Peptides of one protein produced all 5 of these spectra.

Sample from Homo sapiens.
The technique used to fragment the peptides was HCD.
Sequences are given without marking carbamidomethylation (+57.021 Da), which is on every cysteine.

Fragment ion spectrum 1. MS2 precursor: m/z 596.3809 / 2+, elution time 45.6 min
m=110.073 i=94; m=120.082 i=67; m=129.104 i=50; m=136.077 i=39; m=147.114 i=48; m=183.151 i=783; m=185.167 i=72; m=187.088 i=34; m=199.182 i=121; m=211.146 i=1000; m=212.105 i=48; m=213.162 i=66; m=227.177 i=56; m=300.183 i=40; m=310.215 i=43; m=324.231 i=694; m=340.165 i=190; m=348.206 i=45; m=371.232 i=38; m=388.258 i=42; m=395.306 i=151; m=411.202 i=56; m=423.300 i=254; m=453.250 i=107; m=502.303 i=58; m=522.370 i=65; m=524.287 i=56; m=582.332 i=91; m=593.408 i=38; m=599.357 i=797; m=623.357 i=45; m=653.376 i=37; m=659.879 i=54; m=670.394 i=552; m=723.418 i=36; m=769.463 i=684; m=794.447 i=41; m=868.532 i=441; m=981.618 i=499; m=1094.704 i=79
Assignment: PLLVVAPNQLK
Probability: 99%
Labelled peaks: y1-H2O = 129.104, y1 = 147.114, a2 = 183.151, int. LV-CO = 185.167, int. LL-CO = 199.182, b2 = 211.146, int. PN = 212.105, int. LV = 213.162, int. LL = 227.177, y5²⁺ = 300.183, b3 = 324.231, int. PNQ = 340.165, y3-NH3 = 371.232, y3 = 388.258, a4 = 395.306, int. APNQ = 411.202, b4 = 423.300, int. PNQL = 453.250, y4 = 502.303, b5 = 522.370, y5-NH3 = 582.332, b6 = 593.408, y5 = 599.357, y6 = 670.394, y7 = 769.463, y8 = 868.532, y9 = 981.618, y10 = 1094.704

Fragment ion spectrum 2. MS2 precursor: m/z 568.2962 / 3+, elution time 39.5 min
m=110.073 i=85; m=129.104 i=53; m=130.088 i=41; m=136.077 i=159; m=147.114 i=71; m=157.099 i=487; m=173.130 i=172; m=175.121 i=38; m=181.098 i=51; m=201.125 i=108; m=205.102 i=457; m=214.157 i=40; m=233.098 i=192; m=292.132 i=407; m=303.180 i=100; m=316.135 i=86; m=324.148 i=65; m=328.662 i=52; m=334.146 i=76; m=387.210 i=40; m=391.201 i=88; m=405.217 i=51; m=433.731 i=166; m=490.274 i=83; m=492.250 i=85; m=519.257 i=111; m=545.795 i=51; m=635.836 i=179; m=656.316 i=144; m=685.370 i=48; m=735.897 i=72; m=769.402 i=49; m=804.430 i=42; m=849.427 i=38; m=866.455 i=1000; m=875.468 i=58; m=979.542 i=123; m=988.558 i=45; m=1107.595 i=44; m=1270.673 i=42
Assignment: TMTVYQIPIHSEQR
Probability: 99%
Labelled peaks: Imm-H = 110.073, Imm-Y = 136.077, int. TV-CO = 173.130, y1 = 175.121, int. TV = 201.125, a2 = 205.102, b2 = 233.098, int. YQ = 292.132, y2 = 303.180, b3-H2O = 316.135, y5²⁺ = 328.662, b3 = 334.146, int. VYQ = 391.201, int. YQI = 405.217, y7²⁺ = 433.731, y8²⁺ = 490.274, int. TVYQ = 492.250, y4 = 519.257, y9-NH3²⁺ = 545.795, y10²⁺ = 635.836, y5 = 656.316, y11²⁺ = 685.370, y12²⁺ = 735.897, y6 = 769.402, y7-NH3 = 849.427, y7 = 866.455, y8 = 979.542, y9 = 1107.595, y10 = 1270.673

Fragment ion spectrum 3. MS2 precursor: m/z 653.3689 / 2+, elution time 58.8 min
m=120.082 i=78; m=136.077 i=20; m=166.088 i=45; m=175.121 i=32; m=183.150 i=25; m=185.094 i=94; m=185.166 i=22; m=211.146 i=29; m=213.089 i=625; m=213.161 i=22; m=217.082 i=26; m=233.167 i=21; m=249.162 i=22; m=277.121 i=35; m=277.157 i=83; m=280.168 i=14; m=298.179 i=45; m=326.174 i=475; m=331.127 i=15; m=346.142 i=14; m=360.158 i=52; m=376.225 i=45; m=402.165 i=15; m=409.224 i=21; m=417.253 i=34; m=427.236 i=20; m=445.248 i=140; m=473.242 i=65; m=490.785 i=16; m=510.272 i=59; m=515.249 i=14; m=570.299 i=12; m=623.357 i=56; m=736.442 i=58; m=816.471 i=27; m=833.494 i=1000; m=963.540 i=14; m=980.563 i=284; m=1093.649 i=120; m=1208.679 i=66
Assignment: PDIFPLLTSFR
Probability: 99%
Labelled peaks: Imm-F = 120.082, y1 = 175.121, int. PL-CO = 183.150, a2 = 185.094, int. PL = 211.146, b2 = 213.089, a3 = 298.179, b3 = 326.174, y3 = 409.224, y7²⁺ = 417.253, a4 = 445.248, b4 = 473.242, y8²⁺ = 490.785, y4 = 510.272, b5 = 570.299, y5 = 623.357, y6 = 736.442, y7-NH3 = 816.471, y7 = 833.494, y8-NH3 = 963.540, y8 = 980.563, y9 = 1093.649, y10 = 1208.679

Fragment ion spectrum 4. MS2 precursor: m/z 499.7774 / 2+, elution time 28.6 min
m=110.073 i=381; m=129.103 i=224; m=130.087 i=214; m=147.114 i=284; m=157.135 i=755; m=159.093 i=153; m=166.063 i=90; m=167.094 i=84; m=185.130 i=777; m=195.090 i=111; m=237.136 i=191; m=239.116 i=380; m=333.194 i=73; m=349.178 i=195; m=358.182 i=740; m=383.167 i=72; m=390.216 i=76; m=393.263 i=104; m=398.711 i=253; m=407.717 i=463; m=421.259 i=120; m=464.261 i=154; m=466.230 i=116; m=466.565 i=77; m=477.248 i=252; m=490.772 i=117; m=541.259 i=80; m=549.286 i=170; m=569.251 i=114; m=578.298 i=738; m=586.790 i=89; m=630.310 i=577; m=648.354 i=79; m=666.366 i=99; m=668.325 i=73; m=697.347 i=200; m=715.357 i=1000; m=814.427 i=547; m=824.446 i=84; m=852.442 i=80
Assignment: ALVHTSGWK
Probability: 99%
Labelled peaks: Imm-H = 110.073, y1-H2O = 129.103, y1-NH3 = 130.087, y1 = 147.114, a2 = 157.135, Imm-W = 159.093, b2 = 185.130, int. VH = 237.136, int. HT = 239.116, y2 = 333.194, y6-H2O²⁺ = 349.178, y6²⁺ = 358.182, y3 = 390.216, a4 = 393.263, y7-H2O²⁺ = 398.711, y7²⁺ = 407.717, b4 = 421.259, y8²⁺ = 464.261, y4 = 477.248, p-H2O²⁺ = 490.772, y5 = 578.298, b7-H2O = 648.354, b7 = 666.366, y6-H2O = 697.347, y6 = 715.357, y7 = 814.427, a8 = 824.446, b8 = 852.442

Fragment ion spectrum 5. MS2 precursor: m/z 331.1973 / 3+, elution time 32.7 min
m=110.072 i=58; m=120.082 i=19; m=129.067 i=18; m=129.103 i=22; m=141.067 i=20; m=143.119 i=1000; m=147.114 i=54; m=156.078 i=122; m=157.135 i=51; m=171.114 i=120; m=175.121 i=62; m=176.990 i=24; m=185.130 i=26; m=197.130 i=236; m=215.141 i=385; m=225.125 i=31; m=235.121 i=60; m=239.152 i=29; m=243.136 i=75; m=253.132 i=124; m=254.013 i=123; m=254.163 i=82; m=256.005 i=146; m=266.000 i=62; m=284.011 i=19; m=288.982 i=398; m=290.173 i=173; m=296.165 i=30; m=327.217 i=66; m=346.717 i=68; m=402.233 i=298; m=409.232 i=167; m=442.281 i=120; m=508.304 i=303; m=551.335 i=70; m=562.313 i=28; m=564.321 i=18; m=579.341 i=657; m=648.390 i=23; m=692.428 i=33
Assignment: GIELAVRPH
Probability: 99%
Labelled peaks: Imm-H = 110.072, a2 = 143.119, y1 = 156.078, int. LA-CO = 157.135, b2 = 171.114, int. LA = 185.130, int. IE-CO = 215.141, int. IE-H2O = 225.125, y2-H2O = 235.121, int. IE = 243.136, y2 = 253.132, int. RP = 254.163, y5²⁺ = 290.173, int. AVR = 327.217, y6²⁺ = 346.717, y7-H2O²⁺ = 402.233, y3 = 409.232, y4 = 508.304, y5-NH3 = 562.313, y5 = 579.341, y6 = 692.428

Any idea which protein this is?
Zinc phosphodiesterase ELAC protein 2 (ELAC2, Q9BQ52).

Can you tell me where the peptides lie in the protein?
GIELAVRPH (160-168), TMTVYQIPIHSEQR (177-190), PDIFPLLTSFR (394-404), PLLVVAPNQLK (575-585), ALVHTSGWK (652-660).

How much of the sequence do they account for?
54 of 826 residues, which is 7%.